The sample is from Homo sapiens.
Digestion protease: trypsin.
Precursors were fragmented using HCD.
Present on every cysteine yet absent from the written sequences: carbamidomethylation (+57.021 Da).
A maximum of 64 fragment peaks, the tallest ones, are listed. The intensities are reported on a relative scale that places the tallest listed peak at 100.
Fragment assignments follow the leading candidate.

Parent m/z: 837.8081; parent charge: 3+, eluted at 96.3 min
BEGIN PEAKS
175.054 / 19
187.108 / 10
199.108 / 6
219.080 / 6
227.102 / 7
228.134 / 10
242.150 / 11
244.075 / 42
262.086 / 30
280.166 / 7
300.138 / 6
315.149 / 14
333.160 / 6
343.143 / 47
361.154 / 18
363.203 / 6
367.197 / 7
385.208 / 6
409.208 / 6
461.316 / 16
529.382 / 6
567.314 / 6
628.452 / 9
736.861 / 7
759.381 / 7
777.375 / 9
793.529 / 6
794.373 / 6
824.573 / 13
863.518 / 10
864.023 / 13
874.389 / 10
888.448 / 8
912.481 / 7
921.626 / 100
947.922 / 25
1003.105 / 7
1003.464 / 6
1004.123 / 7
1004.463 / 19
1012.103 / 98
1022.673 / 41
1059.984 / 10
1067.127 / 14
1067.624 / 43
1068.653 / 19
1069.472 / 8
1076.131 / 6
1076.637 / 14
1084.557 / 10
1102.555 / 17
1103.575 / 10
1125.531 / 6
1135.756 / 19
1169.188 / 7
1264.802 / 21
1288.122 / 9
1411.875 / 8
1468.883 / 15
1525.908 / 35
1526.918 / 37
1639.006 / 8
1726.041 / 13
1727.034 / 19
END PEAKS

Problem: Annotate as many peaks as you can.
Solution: 921.626 (y8+) | 1012.103 (y19++) | 343.143 (b3-H2O+) | 1067.624 (y20-NH3++) | 244.075 (b2-H2O+) | 1022.673 (y9+) | 1526.918 (y14+ isotope) | 1525.908 (y14+) | 262.086 (b2+) | 1264.802 (y11+) | 1135.756 (y10+) | 1727.034 (y16+ isotope) | 175.054 (b1+) | 361.154 (b3+) | 461.316 (y8++) | 1468.883 (y13+) | 1067.127 (y20-H2O++) | 1076.637 (y20++ isotope) | 864.023 (y16++ isotope) | 1726.041 (y16+) | 824.573 (y7+) | 187.108 (internal SV) | 228.134 (internal VQ) | 863.518 (y16++) | 628.452 (y5+) | 1639.006 (y15+) | 1411.875 (y12+) | 1003.105 (y19-H2O++) | 1169.188 (y22++) | 1076.131 (y20++) | 199.108 (internal PT) | 333.160 (a3+) | 529.382 (y4+) | 385.208 (internal PTVS)

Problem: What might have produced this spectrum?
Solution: (carb)-MSVQPTVSLGGFEITPPVVLRLK [0.99]

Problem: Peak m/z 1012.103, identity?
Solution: m/z 1012.103 = y19++; the last 19 residues (PTVSLGGFEITPPVVLRLK), charge 2+.

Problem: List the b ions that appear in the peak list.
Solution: b1, b2 and b3.

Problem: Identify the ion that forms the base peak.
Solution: m/z 921.626 represents y8+, namely the last 8 residues (PPVVLRLK), charge 1+.